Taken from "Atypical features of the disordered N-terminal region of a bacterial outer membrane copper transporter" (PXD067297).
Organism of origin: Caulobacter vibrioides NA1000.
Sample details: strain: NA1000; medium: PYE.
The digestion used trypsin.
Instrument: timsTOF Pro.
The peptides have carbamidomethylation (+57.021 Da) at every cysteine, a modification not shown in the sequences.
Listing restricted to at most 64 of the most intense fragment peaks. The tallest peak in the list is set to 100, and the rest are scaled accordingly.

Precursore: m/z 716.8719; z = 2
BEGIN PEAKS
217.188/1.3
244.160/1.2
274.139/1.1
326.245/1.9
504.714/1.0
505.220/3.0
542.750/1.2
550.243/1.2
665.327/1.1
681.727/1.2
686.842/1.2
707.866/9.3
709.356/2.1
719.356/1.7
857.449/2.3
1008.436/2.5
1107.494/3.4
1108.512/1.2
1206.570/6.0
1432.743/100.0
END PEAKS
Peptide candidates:
1) IIVVGHTDTSGSPK plus a sodium ion in place of a proton (+21.982 Da), site not determined, toss-up, 40%
Observed mass: 1431.729 Da
Fragment ions: 326.245 (b3+), 504.714 (y10++), 707.866 (prec-H2O++), 857.449 (b8+), 1008.436 (y10+), 1107.494 (y11+), 1206.570 (y12+), 1432.743 (prec+)